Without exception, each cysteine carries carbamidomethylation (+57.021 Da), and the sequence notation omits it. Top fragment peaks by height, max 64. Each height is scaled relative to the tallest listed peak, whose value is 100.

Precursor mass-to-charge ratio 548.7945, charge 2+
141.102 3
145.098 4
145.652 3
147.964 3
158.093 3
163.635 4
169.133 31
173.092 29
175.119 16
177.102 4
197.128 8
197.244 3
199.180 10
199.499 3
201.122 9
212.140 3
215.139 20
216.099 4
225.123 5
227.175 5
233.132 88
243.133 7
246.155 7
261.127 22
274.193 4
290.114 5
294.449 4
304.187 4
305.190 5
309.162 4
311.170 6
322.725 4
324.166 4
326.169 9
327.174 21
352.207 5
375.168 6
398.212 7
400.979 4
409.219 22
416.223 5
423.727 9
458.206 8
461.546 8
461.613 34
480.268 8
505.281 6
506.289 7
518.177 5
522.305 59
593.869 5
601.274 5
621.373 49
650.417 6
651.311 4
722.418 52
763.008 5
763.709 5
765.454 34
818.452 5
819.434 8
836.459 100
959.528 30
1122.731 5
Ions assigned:
158.09  y1-NH3
175.12  y1
197.13  b2-CH4SO
201.12  int TV
216.10  int NT
233.13  a2
246.16  y2
261.13  b2
311.17  b3-CH4SO
375.17  b3
409.22  y3
458.21  b4-H2O
505.28  y4-NH3
522.31  y4
621.37  y5
722.42  y6
818.45  y7-H2O
819.43  y7-NH3
836.46  y7
Best match: M(+15.99)LNTVLYAR (0.99)
Modified residues: oxidation on M1; Formula: C48H81N13O14S; Theoretical neutral mass: 1095.5747 Da; Mass error: -0.2 ppm; Explained intensity: 55%; Backbone bonds with an ion: 7 of 8; Protein match: Protein arginine N-methyltransferase 1 (PRMT1, Q99873); Position in protein: 173-181; Protein's organism: Homo sapiens; Residues the ladder does not order: M1-L2

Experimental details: This one is from Homo sapiens. The peptide ions were fragmented by HCD.